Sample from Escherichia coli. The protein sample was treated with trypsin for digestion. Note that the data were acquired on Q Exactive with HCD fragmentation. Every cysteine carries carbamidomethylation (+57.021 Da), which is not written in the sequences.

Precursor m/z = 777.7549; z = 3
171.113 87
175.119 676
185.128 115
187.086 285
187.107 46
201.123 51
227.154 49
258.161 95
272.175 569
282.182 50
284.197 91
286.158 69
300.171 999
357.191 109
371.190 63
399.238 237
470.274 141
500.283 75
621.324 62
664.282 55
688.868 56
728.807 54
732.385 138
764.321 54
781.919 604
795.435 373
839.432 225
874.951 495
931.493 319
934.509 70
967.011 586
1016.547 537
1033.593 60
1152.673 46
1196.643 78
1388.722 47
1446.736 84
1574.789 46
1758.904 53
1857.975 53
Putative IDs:
1) LWVAIADVSYYVRPPTPLDR, high
Modified residues: none
Chemical formula: C110H167N27O29
Precursor error: +0.2 ppm
Intensity explained: 86%
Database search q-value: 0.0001
Stretches of unproven order: L1-W2, Y10-R13, P14-T16, P17-D19
Annotated peaks:
171.113 87 internal VA
175.119 676 y1
185.128 115 internal AI
187.086 285 n/a
187.107 46 internal VS
201.123 51 n/a
227.154 49 n/a
258.161 95 n/a
272.175 569 a2
282.182 50 n/a
284.197 91 internal VAI
286.158 69 n/a
300.171 999 b2
357.191 109 internal WVA
371.190 63 internal AIAD
399.238 237 b3
470.274 141 b4
500.283 75 y4
621.324 62 internal PPTPLD
664.282 55 n/a
688.868 56 y11++
728.807 54 n/a
732.385 138 y12++
764.321 54 n/a
781.919 604 y13++
795.435 373 y7
839.432 225 y14++
874.951 495 y15++
931.493 319 y16++
934.509 70 y8-NH3
967.011 586 y17++
1016.547 537 y18++
1033.593 60 n/a
1152.673 46 n/a
1196.643 78 y10-NH3
1388.722 47 n/a
1446.736 84 y12-NH3
1574.789 46 n/a
1758.904 53 n/a
1857.975 53 n/a